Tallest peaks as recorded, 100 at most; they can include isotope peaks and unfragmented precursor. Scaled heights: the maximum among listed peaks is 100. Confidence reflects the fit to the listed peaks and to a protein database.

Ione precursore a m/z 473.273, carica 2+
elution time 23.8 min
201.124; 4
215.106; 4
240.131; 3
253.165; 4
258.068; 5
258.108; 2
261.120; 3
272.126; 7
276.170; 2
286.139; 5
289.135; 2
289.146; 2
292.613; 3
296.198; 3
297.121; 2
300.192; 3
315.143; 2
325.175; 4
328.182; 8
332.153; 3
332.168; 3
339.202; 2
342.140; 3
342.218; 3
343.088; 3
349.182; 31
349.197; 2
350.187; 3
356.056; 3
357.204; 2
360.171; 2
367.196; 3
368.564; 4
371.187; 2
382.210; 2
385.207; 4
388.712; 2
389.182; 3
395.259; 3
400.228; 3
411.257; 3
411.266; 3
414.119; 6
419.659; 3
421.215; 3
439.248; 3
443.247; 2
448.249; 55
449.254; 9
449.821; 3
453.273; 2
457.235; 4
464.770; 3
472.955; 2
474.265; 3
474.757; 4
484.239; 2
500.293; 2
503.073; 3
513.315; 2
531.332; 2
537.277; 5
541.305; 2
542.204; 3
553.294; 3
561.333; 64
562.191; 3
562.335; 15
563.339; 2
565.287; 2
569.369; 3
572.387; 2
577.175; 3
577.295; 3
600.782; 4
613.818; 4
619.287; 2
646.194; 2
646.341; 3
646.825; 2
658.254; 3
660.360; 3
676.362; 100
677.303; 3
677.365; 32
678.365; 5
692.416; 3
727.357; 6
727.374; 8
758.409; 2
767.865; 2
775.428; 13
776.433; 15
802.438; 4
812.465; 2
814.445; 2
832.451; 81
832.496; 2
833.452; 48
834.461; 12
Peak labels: {"349.182": "y3 +SSR", "448.249": "y4 +V", "561.333": "y5 +L", "676.362": "y6 +D", "775.428": "y7 +V", "832.451": "y8 +G", "385.207": "b4", "332.153": "y3-NH3", "758.409": "y7-NH3", "814.445": "y8-H2O", "367.196": "b4-H2O", "300.192": "internal LVS", "350.187": "y3 M+1", "449.254": "y4 M+1", "562.335": "y5 M+1", "563.339": "y5 M+2", "677.365": "y6 M+1", "678.365": "y6 M+2", "833.452": "y8 M+1", "834.461": "y8 M+2"}
Interpretation: IGVDLVSSR
Confidence: 0.99
Chemical formula: C40H72N12O14; Matched intensity: 65%; Cleavages seen: 6 of 8; Cleavage: one end was not made by the enzyme; Order taken from the database: S7-R9

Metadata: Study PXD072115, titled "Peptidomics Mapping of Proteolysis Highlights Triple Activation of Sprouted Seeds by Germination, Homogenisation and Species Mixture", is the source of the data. These spectra were measured on timsTOF Pro.